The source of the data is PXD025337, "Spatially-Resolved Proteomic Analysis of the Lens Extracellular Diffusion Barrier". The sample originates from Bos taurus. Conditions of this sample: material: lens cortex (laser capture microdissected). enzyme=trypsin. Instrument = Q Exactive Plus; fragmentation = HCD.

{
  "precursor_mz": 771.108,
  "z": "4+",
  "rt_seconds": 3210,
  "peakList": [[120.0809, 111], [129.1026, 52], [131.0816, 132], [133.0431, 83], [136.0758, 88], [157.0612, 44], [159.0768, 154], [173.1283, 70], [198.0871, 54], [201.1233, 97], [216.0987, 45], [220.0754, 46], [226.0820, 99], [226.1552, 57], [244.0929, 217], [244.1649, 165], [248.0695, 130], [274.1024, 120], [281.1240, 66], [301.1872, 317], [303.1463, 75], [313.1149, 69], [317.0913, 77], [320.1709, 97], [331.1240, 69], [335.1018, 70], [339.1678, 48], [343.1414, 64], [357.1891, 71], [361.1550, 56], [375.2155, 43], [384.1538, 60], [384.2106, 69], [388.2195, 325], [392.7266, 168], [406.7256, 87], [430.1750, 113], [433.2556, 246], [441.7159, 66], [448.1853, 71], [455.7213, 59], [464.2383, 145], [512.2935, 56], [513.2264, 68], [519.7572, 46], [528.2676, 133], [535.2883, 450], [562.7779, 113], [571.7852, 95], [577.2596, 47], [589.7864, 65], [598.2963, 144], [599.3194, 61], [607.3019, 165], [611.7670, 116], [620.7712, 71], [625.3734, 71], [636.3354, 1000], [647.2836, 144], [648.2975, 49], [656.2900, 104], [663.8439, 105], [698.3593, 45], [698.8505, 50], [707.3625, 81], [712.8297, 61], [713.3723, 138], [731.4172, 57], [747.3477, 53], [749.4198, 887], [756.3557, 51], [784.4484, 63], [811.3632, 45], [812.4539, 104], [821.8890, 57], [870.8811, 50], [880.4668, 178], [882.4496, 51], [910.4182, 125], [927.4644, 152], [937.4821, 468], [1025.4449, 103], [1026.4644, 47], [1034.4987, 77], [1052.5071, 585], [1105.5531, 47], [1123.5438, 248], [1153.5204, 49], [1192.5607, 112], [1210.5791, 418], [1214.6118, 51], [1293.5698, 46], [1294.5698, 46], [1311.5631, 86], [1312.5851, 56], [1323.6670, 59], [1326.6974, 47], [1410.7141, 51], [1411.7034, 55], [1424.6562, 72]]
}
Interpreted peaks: 244.1649 = y2; 301.1872 = y3; 388.2195 = y4; 535.2883 = y5; 636.3354 = y6; 749.4198 = y7; 375.2155 = y7^2+; 880.4668 = y8; 937.4821 = y9; 1052.5071 = y10; 1123.5438 = y11; 1210.5791 = y12; 1323.6670 = y13; 320.1709 = b2; 433.2556 = b3; 910.4182 = b7; 1025.4449 = b8; 513.2264 = b8^2+; 577.2596 = b9^2+; 620.7712 = b10^2+; 1311.5631 = b11; 656.2900 = b11^2+; 1424.6562 = b12; 712.8297 = b12^2+; 756.3557 = b13^2+; 129.1026 = y1-H2O; 226.1552 = y2-H2O; 1034.4987 = y10-H2O; 1192.5607 = y12-H2O; 303.1463 = b2-NH3; 512.2935 = b4-H2O; 713.3723 = b6-H3PO4; 357.1891 = b6-H3PO4^2+; 406.7256 = b7-H3PO4^2+; 927.4644 = b8-H3PO4; 464.2383 = b8-H3PO4^2+; 528.2676 = b9-H3PO4^2+; 571.7852 = b10-H3PO4^2+; 611.7670 = b10-H2O^2+; 1293.5698 = b11-H2O; 607.3019 = b11-H3PO4^2+; 647.2836 = b11-H2O^2+; 663.8439 = b12-H3PO4^2+; 707.3625 = b13-H3PO4^2+; 747.3477 = b13-H2O^2+; 870.8811 = b15-H2O^2+; 131.0816 = internal SA-CO; 159.0768 = internal SA; 173.1283 = internal LS-CO; 198.0871 = internal QS-H2O; 201.1233 = internal LS; 216.0987 = internal QS; 220.0754 = internal SC[Carbamidomethyl]-CO; 244.0929 = internal DQ; 248.0695 = internal SC[Carbamidomethyl]; 274.1024 = internal SAD; 313.1149 = internal DQS-H2O; 317.0913 = internal SC[Carbamidomethyl]S-H2O; 331.1240 = internal DQS; 335.1018 = internal SC[Carbamidomethyl]S; 343.1414 = internal LSC[Carbamidomethyl]-H2O; 361.1550 = internal LSC[Carbamidomethyl]; 448.1853 = internal LSC[Carbamidomethyl]S; 120.0809 = F immonium; 133.0431 = C(cam) immonium; 136.0758 = Y immonium; 1294.5698 = b11-H2O 13C
First choice: YRLPS[Phospho]NVDQSALSC[Carbamidomethyl]SLSADGMLTFSGPK - strong
Mods: phosphorylation on S5 and carbamidomethylation on C14
Formula: C128H206N35O47PS2
Backbone bonds with an ion: 21 of 27
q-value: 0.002
Species: Bos taurus
Order taken from the database: Y1-R2, P4-V7, C14-S15, P27-K28